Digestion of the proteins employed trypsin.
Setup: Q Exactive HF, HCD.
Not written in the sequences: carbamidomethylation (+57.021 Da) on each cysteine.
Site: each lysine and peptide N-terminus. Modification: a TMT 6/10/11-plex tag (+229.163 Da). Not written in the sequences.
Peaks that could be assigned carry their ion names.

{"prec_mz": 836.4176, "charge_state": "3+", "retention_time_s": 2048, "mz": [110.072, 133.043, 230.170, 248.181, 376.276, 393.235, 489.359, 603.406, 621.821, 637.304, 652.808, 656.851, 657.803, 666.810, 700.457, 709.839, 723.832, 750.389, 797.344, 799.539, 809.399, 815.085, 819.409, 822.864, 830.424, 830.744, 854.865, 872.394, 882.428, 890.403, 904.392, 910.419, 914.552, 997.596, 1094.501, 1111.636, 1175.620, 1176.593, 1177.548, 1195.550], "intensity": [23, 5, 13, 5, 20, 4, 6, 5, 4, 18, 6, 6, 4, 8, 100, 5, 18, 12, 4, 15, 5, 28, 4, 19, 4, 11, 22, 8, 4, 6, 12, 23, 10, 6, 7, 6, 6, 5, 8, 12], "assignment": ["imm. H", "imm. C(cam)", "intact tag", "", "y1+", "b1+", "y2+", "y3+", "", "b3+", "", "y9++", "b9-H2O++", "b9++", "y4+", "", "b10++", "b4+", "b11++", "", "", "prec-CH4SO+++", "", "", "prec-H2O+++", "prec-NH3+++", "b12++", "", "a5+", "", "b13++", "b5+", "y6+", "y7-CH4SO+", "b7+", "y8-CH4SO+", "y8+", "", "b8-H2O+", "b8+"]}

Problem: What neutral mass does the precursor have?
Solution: The value is 2506.231 Da, the product of (m/z − 1.00728) and 3.

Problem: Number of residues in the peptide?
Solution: Length: 17 residues.

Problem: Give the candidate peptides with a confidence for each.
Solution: YEDICPSTHNM[Oxidation]DVPNIK
Match confidence: firm, 99%

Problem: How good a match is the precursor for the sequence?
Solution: By calculation the m/z is 836.4152, which means an error of +2.9 ppm.

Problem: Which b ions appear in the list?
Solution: b1, b3, b4, b5, b7, b8, b9, b10, b11, b12 and b13.

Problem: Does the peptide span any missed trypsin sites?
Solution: It has none.